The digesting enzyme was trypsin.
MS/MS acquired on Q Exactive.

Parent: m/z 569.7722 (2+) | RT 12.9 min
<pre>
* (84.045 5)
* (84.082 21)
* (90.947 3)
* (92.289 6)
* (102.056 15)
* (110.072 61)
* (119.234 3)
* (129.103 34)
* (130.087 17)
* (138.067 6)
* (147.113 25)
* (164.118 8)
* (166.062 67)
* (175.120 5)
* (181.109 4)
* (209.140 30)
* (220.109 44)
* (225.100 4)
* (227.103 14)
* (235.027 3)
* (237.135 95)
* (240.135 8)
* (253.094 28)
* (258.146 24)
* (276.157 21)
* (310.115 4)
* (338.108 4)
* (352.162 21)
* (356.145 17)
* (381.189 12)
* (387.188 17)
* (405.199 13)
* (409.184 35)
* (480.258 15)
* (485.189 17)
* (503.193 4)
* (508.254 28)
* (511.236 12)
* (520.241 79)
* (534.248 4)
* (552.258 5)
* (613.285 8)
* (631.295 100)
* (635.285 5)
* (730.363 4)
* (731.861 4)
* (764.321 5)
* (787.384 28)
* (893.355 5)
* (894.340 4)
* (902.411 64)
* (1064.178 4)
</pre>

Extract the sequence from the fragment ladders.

The precursor's neutral mass is 1137.530 Da, given m/z 569.7722 and charge 2+.

y ions: C-terminus first, starting mass water plus a proton (19.018):
y1 147.113: +128.095 = K
y2 276.157: +129.044 = E
y3 405.199: +129.042 = E
y5 631.295: +226.096 = a gap, perhaps E + P
y6 730.363: +99.068 = V
y7 787.384: +57.021 = G
y8 902.411: +115.027 = D
Spacing between the final y ion and MH+: 236.13 = a gap, perhaps H + V

b series, read from the N-terminus, starting from a proton (1.007):
b2 237.135: +236.128 = a gap, perhaps H + V
b3 352.162: +115.027 = D
b4 409.184: +57.022 = G
b5 508.254: +99.070 = V

These steps get as far as (236.128 Da)DGV(226.096 Da)EEK, leaving the gaps open.

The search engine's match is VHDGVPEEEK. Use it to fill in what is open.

The gap of 236.128 is VH, calculated 236.127.
The gap of 226.096 is PE, calculated 226.095.
The whole peptide comes to 1137.530 Da, against 1137.530 measured.

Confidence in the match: 0.99
Annotated peaks:
* 631.295 = y5
* 237.135 = b2
* 520.241 = y9 2+
* 902.411 = y8
* 110.072 = Imm-H
* 409.184 = b4
* 129.103 = y1-H2O
* 209.140 = a2
* 508.254 = b5
* 787.384 = y7
* 253.094 = int(HD)
* 147.113 = y1
* 258.146 = y2-H2O
* 276.157 = y2
* 84.082 = Imm-K-NH3
* 352.162 = b3
* 130.087 = y1-NH3
* 387.188 = y3-H2O
* 356.145 = int(PEE)
* 485.189 = int(PEEE)
* 102.056 = Imm-E
* 480.258 = a5
* 227.103 = int(PE)
* 405.199 = y3
* 511.236 = y9-H2O 2+
* 381.189 = a4
* 613.285 = y5-H2O
* 84.045 = Imm-E-H2O
* 310.115 = int(HDG)
* 225.100 = int(HD-CO)
* 730.363 = y6